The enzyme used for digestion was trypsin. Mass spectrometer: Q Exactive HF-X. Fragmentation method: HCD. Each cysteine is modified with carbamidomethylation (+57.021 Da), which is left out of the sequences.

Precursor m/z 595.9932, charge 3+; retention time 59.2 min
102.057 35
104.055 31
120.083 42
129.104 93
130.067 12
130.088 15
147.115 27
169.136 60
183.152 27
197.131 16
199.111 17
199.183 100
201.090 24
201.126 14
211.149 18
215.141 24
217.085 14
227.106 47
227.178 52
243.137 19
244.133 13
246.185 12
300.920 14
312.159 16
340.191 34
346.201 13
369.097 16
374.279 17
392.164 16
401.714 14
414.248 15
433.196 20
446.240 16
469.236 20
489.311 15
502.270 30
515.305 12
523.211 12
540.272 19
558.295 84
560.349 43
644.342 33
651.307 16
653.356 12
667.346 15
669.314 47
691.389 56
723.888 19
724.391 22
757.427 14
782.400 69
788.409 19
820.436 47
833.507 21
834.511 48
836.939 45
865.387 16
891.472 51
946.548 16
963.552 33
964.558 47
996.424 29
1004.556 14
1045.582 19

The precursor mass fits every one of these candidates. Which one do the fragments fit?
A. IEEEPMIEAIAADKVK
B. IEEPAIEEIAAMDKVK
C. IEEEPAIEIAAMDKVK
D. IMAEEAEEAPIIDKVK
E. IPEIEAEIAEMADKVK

The answer is IPEIEAEIAEMADKVK, option E. b and y ions matched to peaks: 7 for A, 13 for B, 11 for C, 5 for D and 18 for E.

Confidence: 90%
Labelled peaks: 129.104 is y1-H2O, 558.295 is y10-H2O 2+, 782.400 is b7, 691.389 is y6, 891.472 is y8, 820.436 is y7, 669.314 is internal-PEIEAE, 836.939 is y15 2+, 560.349 is y5, 102.057 is imm E, 340.191 is b3, 104.055 is imm M, 183.152 is a2, 147.115 is y1, 724.391 is y13 2+ isotope, 469.236 is internal-PEIE, 723.888 is y13 2+, 540.272 is internal-PEIEA, 788.409 is y14 2+, 211.149 is b2, 374.279 is y3, 446.240 is y8 2+, 489.311 is y4, 130.088 is y1-NH3, 667.346 is y12 2+, 401.714 is y7-H2O 2+, 1004.556 is y9, 346.201 is y6 2+, 653.356 is b6, 246.185 is y2